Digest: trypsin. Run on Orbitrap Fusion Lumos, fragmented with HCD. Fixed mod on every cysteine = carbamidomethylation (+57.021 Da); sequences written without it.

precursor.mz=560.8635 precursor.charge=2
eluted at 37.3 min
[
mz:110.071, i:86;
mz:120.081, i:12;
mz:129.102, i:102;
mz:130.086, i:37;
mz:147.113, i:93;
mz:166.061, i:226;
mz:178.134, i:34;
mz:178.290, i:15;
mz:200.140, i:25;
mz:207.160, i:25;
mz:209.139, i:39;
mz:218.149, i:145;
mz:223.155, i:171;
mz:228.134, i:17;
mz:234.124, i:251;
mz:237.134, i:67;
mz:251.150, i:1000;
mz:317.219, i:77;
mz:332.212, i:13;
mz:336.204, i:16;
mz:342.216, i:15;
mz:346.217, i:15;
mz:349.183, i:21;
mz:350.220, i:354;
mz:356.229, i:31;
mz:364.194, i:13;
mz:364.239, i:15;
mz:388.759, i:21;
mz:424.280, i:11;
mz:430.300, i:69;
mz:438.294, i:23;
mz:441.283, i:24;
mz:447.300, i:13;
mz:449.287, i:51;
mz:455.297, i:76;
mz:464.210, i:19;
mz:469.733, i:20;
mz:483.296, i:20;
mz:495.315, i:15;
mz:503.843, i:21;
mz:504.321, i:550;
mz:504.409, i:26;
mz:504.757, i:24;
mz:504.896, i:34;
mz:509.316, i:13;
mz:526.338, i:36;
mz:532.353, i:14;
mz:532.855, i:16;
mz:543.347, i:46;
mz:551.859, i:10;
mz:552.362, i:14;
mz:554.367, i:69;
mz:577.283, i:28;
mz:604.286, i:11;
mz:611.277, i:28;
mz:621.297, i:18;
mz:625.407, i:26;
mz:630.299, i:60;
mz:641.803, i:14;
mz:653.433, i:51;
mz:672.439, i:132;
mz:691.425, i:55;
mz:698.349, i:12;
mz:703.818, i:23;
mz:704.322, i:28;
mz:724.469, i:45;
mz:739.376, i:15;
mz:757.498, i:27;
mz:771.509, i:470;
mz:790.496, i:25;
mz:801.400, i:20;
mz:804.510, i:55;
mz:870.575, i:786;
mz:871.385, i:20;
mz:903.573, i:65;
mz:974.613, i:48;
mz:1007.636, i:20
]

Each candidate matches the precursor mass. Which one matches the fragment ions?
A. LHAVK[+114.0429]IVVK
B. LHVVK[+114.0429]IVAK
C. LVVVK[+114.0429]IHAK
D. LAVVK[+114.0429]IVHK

B (LHVVK[+114.0429]IVAK). b and y ions matched in the spectrum: 6 for A, 17 for B, 7 for C and 5 for D.

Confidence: confident, 99%
Explained peaks: 147.11 = y1, 218.15 = y2, 317.22 = y3, 430.30 = y4, 672.44 = y5, 771.51 = y6, 870.58 = y7, 1007.64 = y8, 504.32 = y8++, 251.15 = b2, 350.22 = b3, 449.29 = b4, 691.43 = b5, 346.22 = b5++, 804.51 = b6, 903.57 = b7, 974.61 = b8, 129.10 = y1-H2O, 130.09 = y1-NH3, 200.14 = y2-H2O, 332.21 = b3-H2O, 223.16 = a2, 551.86 = parent-H2O++, 209.14 = int HV-CO, 237.13 = int HV, 336.20 = int HVV, 342.22 = int VK[+114.0429], 356.23 = int K[+114.0429]I, 441.28 = int VVK[+114.0429], 455.30 = int VK[+114.0429]I, 554.37 = int VVK[+114.0429]I, 110.07 = Imm-H